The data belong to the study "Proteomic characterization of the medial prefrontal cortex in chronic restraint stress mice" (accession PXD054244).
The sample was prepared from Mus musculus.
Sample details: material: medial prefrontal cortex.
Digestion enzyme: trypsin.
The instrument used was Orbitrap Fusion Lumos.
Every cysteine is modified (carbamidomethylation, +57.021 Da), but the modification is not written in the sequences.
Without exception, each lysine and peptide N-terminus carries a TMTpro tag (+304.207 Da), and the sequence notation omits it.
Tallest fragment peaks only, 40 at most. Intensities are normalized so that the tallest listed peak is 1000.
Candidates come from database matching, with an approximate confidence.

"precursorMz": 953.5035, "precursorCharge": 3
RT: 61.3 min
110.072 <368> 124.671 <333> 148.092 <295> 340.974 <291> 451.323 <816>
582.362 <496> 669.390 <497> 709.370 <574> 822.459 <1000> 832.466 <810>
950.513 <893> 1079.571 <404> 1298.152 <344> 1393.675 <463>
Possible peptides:
- ETSSLQEQADILYMLYSMK: 99%
Modifications: only the fixed ones | Chemical formula: C114[13C]14H206N24[15N]4O40S2 | Monoisotopic mass: 2857.4739 Da | Precursor mass error: +5.2 ppm | Backbone bonds with an ion: 9 of 18 | Protein match: Phosphorylase b kinase regulatory subunit alpha, skeletal muscle isoform (Phka1, P18826) | Protein positions: 773-791 | Measured neutral mass: 2857.489 Da | Stretches of unproven order: E1-S4, Q8-D10, I11-L15
Peak identities:
  451.323 y1
  582.362 y2
  669.390 y3
  709.370 b4
  822.459 b5
  832.466 y4
  950.513 b6
  1079.571 b7
  1393.675 b10